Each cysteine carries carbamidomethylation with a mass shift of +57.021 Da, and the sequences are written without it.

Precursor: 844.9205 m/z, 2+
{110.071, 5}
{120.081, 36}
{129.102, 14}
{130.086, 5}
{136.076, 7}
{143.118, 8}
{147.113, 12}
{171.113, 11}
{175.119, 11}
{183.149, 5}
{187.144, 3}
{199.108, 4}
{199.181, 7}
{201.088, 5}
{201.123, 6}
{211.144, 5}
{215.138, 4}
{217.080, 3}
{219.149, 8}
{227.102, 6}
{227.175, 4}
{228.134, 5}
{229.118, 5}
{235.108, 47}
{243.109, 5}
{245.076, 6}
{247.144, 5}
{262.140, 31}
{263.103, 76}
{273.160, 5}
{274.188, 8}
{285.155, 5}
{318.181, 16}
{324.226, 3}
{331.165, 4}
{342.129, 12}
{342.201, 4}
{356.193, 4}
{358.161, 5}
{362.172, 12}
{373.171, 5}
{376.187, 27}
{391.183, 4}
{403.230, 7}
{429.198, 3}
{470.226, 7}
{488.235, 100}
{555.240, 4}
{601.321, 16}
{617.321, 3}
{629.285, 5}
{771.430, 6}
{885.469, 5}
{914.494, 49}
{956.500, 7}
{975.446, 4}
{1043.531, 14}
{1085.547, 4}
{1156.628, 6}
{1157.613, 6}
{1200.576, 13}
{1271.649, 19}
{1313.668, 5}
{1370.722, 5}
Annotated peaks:
ion	m/z
immonium F	120.081
y1-H2O	129.102
y1-NH3	130.086
int(GL-CO)	143.118
y1	147.113
int(GL)	171.113
int(LP-CO)	183.149
int(PE-CO)	199.108
int(LL-CO)	199.181
int(EA)	201.088
int(LD-CO)	201.123
int(LP)	211.144
int(DE-CO)	217.080
int(PE)	227.102
int(LL)	227.175
int(LD)	229.118
a2	235.108
int(ANG)	243.109
int(DE)	245.076
y2	262.140
b2	263.103
int(NGL)	285.155
int(LLP)	324.226
int(PED)	342.129
int(LLD)	342.201
int(ANGL)	356.193
int(LDE)	358.161
y3-H2O	373.171
b3	376.187
y3	391.183
int(LDEA)	429.198
y4-H2O	470.226
y4	488.235
y5	601.321
y7	771.430
y8	885.469
y9	956.500
b9	975.446
y10	1085.547
y11	1200.576
y12	1313.668
Likeliest peptide: DFLLDEANGLLPEDK
How sure: 99%
PTMs: none; Precursor mass error: -2.4 ppm; Bond coverage: 13 of 14; Measured neutral mass: 1687.826 Da; Stretches of unproven order: D1-F2

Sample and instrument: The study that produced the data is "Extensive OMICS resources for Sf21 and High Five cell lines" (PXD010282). The study covers Spodoptera frugiperda and Trichoplusia ni. The sample: strain: Sf21; material: cells; extract: tryptic peptides, high pH reversed-phase prefractionated; method: MaxQuant Andromeda peak list, HCD FTMS. The digesting enzyme was trypsin. Multiply charged fragments may be listed at their singly charged m/z, since the data were charge-deconvoluted.